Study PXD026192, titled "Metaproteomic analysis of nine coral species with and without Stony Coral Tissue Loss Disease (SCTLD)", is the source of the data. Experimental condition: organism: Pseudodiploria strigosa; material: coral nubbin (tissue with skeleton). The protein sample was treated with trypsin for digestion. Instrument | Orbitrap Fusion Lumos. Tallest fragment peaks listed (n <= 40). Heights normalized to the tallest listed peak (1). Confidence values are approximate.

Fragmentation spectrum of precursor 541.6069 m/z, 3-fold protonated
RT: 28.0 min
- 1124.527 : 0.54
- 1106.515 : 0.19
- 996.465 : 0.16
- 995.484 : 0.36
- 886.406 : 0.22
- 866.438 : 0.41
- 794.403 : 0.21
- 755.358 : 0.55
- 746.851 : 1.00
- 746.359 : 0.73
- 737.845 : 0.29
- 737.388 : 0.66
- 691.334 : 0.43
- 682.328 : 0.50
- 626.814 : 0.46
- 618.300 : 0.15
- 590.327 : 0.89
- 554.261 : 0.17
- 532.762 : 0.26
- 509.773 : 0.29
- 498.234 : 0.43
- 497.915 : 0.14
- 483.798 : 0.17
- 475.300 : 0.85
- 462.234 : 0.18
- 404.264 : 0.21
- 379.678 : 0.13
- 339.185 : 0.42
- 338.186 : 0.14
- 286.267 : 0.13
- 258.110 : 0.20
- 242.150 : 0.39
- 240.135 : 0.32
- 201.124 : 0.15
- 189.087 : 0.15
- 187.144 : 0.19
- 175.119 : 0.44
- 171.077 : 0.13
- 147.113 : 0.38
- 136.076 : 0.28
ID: IQEKEEEFDATRK
Conf.: 99%
Error: +2.5 ppm | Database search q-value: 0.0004 | Order not shown by the fragments: T11-R12
Fragment ions:
ion	m/z
y1	147.113
b2	242.150
int(QE)	258.110
y3	404.264
y4	475.300
y9-NH3++	554.261
y5	590.327
y10-NH3++	618.300
y10++	626.814
y11-H2O++	682.328
y11++	691.334
y6	737.388
y12-H2O++	746.359
y12-NH3++	746.851
y12++	755.358
y7	866.438
b7	886.406
y8	995.484
y9-H2O	1106.515
y9	1124.527